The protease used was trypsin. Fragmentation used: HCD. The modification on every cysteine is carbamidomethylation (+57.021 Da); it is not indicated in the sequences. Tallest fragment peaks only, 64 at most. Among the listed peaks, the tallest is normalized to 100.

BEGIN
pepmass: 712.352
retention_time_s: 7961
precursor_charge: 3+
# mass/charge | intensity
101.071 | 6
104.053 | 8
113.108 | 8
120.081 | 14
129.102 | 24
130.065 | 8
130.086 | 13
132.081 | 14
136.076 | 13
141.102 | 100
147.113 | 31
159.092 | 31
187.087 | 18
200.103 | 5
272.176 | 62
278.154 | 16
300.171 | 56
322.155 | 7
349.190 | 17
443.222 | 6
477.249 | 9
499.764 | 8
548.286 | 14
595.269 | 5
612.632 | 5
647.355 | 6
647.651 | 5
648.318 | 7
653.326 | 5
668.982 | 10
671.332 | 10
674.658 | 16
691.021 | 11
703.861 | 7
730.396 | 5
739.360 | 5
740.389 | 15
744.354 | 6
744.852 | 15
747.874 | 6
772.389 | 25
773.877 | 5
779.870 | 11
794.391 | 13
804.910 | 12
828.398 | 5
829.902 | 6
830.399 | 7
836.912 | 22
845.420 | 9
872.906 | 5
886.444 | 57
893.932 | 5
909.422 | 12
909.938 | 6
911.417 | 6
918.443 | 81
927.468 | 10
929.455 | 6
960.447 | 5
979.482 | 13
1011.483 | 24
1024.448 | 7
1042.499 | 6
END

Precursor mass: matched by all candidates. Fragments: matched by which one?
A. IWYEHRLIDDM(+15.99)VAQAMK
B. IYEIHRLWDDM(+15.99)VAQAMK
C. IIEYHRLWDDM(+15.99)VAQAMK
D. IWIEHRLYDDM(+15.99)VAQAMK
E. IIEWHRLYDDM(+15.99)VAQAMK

IWYEHRLIDDM(+15.99)VAQAMK, candidate A.

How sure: secure, 99%
Annotation:
101.071,Imm-Q
104.053,Imm-M
129.102,y1-H2O
130.086,y1-NH3
136.076,Imm-Y
147.113,y1
159.092,Imm-W
200.103,internal-AQ
272.176,a2
278.154,y2
300.171,b2
349.190,y3
443.222,b6^2
477.249,y4
499.764,b7^2
548.286,y5
612.632,y15^3
647.355,y6
671.332,b10^2
674.658,y16^3
691.021,p-CH4SO^3
703.861,y12^2
730.396,y7-CH4SO
740.389,y13-CH4SO^2
744.852,b11^2
772.389,y13^2
794.391,y7
804.910,y14-CH4SO^2
828.398,y14-NH3^2
829.902,b13^2
830.399,b13^2 13C
836.912,y14^2
845.420,y8-CH4SO
886.444,y15-CH4SO^2
893.932,b14^2
909.422,y8
909.938,y15-NH3^2
918.443,y15^2
929.455,b15^2
960.447,y9-CH4SO
979.482,y16-CH4SO^2
1011.483,y16^2
1024.448,y9